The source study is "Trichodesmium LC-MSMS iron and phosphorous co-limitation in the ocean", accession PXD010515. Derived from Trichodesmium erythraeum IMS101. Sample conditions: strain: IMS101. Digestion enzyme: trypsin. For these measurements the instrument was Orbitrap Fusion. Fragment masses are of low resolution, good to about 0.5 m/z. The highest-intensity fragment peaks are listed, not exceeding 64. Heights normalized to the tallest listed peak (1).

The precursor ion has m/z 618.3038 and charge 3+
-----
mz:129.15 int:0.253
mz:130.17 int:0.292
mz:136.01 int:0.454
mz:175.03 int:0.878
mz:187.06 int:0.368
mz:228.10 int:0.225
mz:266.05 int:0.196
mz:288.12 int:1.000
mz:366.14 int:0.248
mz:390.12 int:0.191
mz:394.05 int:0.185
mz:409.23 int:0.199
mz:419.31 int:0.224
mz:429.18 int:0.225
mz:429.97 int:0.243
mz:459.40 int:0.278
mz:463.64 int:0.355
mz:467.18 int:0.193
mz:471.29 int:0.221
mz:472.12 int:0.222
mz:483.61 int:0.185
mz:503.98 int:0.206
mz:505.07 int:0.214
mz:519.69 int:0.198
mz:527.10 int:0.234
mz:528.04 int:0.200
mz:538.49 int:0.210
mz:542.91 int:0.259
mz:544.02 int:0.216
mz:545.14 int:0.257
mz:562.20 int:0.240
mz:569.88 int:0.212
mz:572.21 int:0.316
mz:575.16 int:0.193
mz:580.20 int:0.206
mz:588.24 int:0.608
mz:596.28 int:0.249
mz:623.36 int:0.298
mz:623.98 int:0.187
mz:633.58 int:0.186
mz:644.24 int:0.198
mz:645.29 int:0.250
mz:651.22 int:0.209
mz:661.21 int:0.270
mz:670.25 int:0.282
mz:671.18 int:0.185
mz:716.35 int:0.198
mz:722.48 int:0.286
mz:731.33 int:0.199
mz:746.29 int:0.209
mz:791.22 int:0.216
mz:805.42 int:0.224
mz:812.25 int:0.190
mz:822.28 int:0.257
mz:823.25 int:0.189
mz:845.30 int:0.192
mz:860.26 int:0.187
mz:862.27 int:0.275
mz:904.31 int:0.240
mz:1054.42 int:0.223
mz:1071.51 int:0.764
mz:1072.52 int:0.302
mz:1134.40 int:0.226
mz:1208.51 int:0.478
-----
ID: MADVDLHGANLQNADLR (98%)
Modifications: none; Formula: C76H125N25O27S; Explained intensity: 31%; Bonds covered: 8 of 16; Source protein: Pentapeptide repeat (Tery_3276, Q10ZD6); Location: 82-98; Taxon: Trichodesmium erythraeum; Order not shown by the fragments: M1-D5, G8-A9, N10-L11, N13-D15
Marked peaks:
ion	m/z
y1	175.03
y2	288.12
y5	588.24
y6	716.35
y8 2+	472.12
y10	1071.51
y11	1208.51
y12 2+	661.21
b6	645.29
b12 2+	633.58
y10-NH3	1054.42
y10 13C	1072.52